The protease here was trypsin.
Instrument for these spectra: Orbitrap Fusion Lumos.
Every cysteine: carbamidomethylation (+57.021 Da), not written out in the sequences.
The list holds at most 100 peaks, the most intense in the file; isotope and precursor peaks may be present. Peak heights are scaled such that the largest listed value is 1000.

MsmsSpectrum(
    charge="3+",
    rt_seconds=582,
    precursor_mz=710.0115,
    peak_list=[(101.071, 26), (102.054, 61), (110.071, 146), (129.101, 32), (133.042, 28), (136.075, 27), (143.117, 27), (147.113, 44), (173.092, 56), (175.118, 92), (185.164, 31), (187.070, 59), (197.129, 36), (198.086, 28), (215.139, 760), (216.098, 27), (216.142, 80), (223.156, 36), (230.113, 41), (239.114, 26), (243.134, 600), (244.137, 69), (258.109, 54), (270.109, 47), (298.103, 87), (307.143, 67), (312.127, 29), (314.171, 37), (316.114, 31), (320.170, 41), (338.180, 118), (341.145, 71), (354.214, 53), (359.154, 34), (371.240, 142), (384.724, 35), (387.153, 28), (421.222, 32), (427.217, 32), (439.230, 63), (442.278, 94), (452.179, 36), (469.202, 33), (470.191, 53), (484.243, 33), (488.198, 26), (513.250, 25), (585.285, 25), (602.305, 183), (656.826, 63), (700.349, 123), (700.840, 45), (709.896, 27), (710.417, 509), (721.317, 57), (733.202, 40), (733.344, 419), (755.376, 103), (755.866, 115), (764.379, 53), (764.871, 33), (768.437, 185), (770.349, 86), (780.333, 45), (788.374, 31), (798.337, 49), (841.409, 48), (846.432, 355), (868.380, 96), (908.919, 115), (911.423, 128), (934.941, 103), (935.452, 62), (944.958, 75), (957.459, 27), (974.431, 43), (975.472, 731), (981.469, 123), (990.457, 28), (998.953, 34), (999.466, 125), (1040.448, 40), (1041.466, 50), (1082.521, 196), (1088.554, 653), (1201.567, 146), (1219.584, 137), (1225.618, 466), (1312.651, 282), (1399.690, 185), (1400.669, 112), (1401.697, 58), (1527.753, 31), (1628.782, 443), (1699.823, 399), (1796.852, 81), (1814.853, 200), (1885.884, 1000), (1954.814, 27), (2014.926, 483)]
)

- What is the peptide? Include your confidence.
  1. IEADATQSSHLEIMCAPVR (confidence 99%)

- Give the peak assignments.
  1885.884 -> y17, 215.139 -> a2, 975.472 -> y8, 1088.554 -> y9, 243.134 -> b2, 2014.926 -> y18, 1225.618 -> y10, 1628.782 -> y14, 733.344 -> y6, 1699.823 -> y15, 846.432 -> y7, 1312.651 -> y11, 1814.853 -> y16, 1399.690 -> y12, 602.305 -> y5, 110.071 -> imm H, 371.240 -> y3, 999.466 -> y18-NH3 2+, 700.349 -> y12 2+, 338.180 -> int SHL, 755.866 -> y13-NH3 2+, 755.376 -> y13-H2O 2+, 934.941 -> y17-NH3 2+, 442.278 -> y4, 175.118 -> y1, 298.103 -> int EAD-H2O, 1796.852 -> y16-H2O, 216.142 -> a2 13C, 244.137 -> b2 13C, 656.826 -> y11 2+, 102.054 -> imm E, 187.070 -> int AD, 173.092 -> int AT, 258.109 -> int ADA, 354.214 -> y3-NH3, 764.379 -> y13 2+, 841.409 -> y15-H2O 2+, 230.113 -> int TQ, 320.170 -> int SHL-H2O, 1040.448 -> b10, 314.171 -> b3, 197.129 -> int PV, 998.953 -> y18-H2O 2+, 359.154 -> int ADAT, 1527.753 -> y13, 316.114 -> int EAD, 312.127 -> int SSH, 387.153 -> int EADA, 133.042 -> imm C(cam), 198.086 -> int QS-H2O, 957.459 -> y8-H2O, 216.098 -> int QS, 101.071 -> imm Q, 585.285 -> y5-NH3

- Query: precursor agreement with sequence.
  Referenced to the computed m/z of 710.0102, the error is +1.8 ppm.

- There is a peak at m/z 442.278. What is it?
  Ion y4 is the peak at m/z 442.278: the last 4 residues (APVR), charge 1+.

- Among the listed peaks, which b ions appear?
  b2, b3 and b10.